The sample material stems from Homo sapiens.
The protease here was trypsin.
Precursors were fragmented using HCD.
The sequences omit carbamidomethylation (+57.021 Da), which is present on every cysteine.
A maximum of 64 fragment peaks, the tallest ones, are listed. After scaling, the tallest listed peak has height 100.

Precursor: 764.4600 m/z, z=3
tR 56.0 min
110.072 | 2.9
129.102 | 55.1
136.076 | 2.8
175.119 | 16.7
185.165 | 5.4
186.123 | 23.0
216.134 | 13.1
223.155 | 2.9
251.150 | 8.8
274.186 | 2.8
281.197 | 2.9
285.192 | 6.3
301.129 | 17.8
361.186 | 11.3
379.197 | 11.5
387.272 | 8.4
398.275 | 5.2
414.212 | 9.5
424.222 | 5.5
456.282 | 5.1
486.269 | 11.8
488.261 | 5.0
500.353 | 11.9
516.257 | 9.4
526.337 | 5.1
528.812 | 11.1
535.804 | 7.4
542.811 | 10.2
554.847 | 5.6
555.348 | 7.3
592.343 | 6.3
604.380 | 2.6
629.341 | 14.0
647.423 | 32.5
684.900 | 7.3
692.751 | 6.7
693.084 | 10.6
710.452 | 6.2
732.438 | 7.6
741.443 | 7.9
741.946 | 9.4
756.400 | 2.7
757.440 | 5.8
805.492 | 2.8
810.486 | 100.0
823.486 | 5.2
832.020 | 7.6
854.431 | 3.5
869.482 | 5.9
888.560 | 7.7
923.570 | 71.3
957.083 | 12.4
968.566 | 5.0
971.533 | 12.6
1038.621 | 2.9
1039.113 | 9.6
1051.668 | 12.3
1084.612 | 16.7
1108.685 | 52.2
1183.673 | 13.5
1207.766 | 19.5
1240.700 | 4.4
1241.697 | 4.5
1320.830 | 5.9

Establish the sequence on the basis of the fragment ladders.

Since the precursor at m/z 764.4600 has charge 3+, its neutral mass is 2290.358 Da.

Start at 19.018 (water plus a proton) and follow the y series from the C-terminus:
y1 175.119: +156.101 = R
y2 274.186: +99.067 = V
y3 387.272: +113.086 = L/I
y4 500.353: +113.081 = L/I
y5 647.423: +147.070 = F
y6 810.486: +163.063 = Y
y7 923.570: +113.084 = L/I
y8 1051.668: +128.098 = K
y9 1108.685: +57.017 = G
y10 1207.766: +99.081 = V
Beyond the last y ion, up to the whole peptide (MH+): 1083.60 = a gap, not read here

The b ions, taken from the N-terminus, build up from a proton (1.007):
b2 216.134: +215.127 = a gap, perhaps K + S
b3 379.197: +163.063 = Y
b4 516.257: +137.060 = H
b5 629.341: +113.084 = L/I
b6 757.440: +128.099 = K
b8 971.533: +214.093 = a gap, perhaps D + V
b9 1084.612: +113.079 = L/I
b10 1183.673: +99.061 = V
b11 1240.700: +57.027 = G

Partial sequence: [215.127]YHLK[214.093]LVGKLYFLLVR. L is written for L/I.

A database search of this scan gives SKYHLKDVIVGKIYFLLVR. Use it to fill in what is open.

215.127 Da is SK, whose residues add up to 215.127.
214.093 Da is DV, whose residues add up to 214.095.
Its calculated mass is 2290.357 Da, and the precursor gives 2290.358.

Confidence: 0.99
Marked peaks: [(175.12, "y1"), (274.19, "y2"), (387.27, "y3"), (500.35, "y4"), (647.42, "y5"), (810.49, "y6"), (923.57, "y7"), (1051.67, "y8"), (526.34, "y8^2"), (1108.69, "y9"), (554.85, "y9^2"), (1207.77, "y10"), (604.38, "y10^2"), (1320.83, "y11"), (710.45, "y12^2"), (832.02, "y14^2"), (888.56, "y15^2"), (957.08, "y16^2"), (1038.62, "y17^2"), (692.75, "y17^3"), (216.13, "b2"), (379.20, "b3"), (516.26, "b4"), (629.34, "b5"), (757.44, "b6"), (971.53, "b8"), (486.27, "b8^2"), (1084.61, "b9"), (542.81, "b9^2"), (1183.67, "b10"), (592.34, "b10^2"), (1240.70, "b11"), (684.90, "b12^2"), (741.44, "b13^2"), (361.19, "b3-H2O"), (732.44, "b13-H2O^2"), (488.26, "a4"), (186.12, "internal GK"), (223.16, "internal HL-CO"), (251.15, "internal HL"), (285.19, "internal VGK"), (301.13, "internal YH"), (398.28, "internal IVGK"), (414.21, "internal YHL"), (424.22, "internal IYF"), (456.28, "internal LKDV"), (110.07, "immonium H"), (136.08, "immonium Y"), (555.35, "y9^2 13C"), (693.08, "y17^3 13C"), (741.95, "b13^2 13C"), (1241.70, "b11 13C")]